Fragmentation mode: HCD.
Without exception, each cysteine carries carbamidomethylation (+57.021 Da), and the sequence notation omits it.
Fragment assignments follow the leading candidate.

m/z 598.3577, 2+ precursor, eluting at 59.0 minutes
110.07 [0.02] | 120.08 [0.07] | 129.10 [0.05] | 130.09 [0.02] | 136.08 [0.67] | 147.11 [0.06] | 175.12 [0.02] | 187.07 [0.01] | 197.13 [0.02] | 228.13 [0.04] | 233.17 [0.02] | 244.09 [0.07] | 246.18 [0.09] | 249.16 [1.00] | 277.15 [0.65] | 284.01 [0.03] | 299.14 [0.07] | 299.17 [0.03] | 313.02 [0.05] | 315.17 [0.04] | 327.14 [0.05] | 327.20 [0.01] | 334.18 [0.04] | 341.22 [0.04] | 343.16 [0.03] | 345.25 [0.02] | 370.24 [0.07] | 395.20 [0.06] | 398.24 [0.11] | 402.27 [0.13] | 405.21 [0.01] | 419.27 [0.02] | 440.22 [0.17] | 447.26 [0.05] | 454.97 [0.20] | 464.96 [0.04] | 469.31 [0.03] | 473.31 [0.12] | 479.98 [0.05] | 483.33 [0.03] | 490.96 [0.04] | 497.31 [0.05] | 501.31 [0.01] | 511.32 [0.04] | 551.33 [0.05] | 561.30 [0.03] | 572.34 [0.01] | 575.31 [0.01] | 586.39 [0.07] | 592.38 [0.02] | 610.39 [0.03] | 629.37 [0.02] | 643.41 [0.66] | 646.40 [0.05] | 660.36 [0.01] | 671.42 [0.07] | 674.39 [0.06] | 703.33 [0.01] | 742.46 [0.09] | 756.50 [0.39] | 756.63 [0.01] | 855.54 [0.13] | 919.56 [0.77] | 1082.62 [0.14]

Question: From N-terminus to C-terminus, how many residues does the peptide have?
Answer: A total of 11 residues.

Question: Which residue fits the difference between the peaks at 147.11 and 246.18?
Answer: Measured gap 99.07 versus residue mass 99.07: a match to valine (V).

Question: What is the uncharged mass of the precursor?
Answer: Taking the proton mass 1.00728 off the m/z and then multiplying by 2 gives 1194.701 Da.

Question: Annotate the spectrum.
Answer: 129.10 y1-H2O, 130.09 y1-NH3, 136.08 imm(Y), 147.11 y1, 228.13 int(AGV), 246.18 y2, 249.16 a2, 277.15 b2, 299.14 int(YY-CO), 299.17 int(GLAG), 327.14 int(YY), 327.20 int(AGVV), 334.18 int(YLG), 341.22 int(LAGV), 345.25 y3, 402.27 y4, 440.22 b3, 447.26 int(YLGL), 473.31 y5, 586.39 y6, 643.41 y7, 756.50 y8, 919.56 y9, 1082.62 y10

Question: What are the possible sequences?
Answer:
#1 IYYLGLAGVVK: secure